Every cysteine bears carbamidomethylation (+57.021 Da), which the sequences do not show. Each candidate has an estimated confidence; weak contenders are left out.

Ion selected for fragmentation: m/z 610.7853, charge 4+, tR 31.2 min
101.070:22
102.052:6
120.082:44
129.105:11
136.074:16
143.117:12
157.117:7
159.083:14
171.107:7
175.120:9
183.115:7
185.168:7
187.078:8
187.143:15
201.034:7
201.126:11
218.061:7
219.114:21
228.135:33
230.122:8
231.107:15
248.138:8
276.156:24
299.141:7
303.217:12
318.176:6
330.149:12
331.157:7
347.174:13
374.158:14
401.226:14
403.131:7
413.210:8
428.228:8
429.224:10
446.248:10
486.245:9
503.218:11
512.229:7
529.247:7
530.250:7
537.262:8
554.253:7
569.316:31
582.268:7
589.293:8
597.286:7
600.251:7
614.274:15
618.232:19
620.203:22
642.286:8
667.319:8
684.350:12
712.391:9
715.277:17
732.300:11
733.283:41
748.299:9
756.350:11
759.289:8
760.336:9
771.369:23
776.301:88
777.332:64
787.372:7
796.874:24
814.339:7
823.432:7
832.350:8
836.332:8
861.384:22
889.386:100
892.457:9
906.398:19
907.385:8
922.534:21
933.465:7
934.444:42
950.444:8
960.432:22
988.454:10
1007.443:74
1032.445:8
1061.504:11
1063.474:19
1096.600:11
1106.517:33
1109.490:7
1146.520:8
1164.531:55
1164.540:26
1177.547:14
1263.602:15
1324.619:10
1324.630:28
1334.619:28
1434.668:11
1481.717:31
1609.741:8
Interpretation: GCEDTGLVQFAVTEYSNHEKR (99%)
Modifications: only the fixed ones | Formula: C103H158N30O37S | Mass error: -0.2 ppm | Matched intensity: 17% | Bond coverage: 10 of 20 | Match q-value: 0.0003 | From protein: Dimeric phloem specific lectin PP2 (E5676_scaffold302G00020, A0A5D3CK31) | Location: 187-207 | Species: Cucumis melo
Fragment ions:
120.082 → imm. F
733.283 → b7+
569.316 → y4+
276.156 → y4-H2O++
101.070 → imm. Q
620.203 → b6+
715.277 → b7-H2O+
136.074 → imm. Y
303.217 → y2+
175.120 → y1+
667.319 → y11++
1146.520 → y9-NH3+
832.350 → b8+
218.061 → b2+
582.268 → y9++
933.465 → y7+
814.339 → b8-H2O+

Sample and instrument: Sample from Cucumis melo var. momordica. Phloem sap EVs purified, processed by automated SP3 on carboxylate magnetic beads, trypsin digested; nanoLC C18 60 min gradient on TripleTOF 6600plus, data-dependent acquisition. Digestion of the proteins employed trypsin. The instrument used was TripleTOF 5600.